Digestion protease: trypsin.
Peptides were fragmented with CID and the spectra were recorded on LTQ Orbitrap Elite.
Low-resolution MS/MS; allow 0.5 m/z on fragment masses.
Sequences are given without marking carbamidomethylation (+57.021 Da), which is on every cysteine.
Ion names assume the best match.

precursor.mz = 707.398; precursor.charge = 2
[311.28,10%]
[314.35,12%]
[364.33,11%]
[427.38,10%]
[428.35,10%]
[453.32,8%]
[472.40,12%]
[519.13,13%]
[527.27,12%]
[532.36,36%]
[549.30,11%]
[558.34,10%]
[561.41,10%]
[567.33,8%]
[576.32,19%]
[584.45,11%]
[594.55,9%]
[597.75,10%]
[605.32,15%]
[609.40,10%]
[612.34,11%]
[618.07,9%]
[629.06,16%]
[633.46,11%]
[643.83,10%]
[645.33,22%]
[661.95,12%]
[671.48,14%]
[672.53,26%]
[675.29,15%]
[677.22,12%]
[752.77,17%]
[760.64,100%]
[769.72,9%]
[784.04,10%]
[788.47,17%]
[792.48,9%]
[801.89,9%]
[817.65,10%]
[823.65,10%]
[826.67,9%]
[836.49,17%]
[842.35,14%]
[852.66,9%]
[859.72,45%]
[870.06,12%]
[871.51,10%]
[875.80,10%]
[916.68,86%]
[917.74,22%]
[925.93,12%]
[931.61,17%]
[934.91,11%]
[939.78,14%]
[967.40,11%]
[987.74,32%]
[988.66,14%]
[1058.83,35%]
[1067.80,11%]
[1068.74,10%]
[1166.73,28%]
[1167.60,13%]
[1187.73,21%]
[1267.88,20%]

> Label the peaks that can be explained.
532.36 → y5
760.64 → y7 +DL
859.72 → y8 +V
916.68 → y9 +G
987.74 → y10 +A
1058.83 → y11 +A
1187.73 → y12 +E
594.55 → y12^2
427.38 → b4
769.72 → b8
939.78 → b10 +LG
1067.80 → b11 +Q
1166.73 → b12 +V
1267.88 → b13 +T
917.74 → y9 isotope
988.66 → y10 isotope
1167.60 → b12 isotope

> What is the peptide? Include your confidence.
  ILEAAGVDLGQVTK - 0.99

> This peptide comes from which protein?
Protein BCL9 homolog (lgs, Q961D9), residues 484 to 497.

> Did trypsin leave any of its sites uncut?
No missed cleavages.

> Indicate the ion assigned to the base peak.
The peak at m/z 760.64 comes from y7, that is, the last 7 residues (DLGQVTK), charge 1+.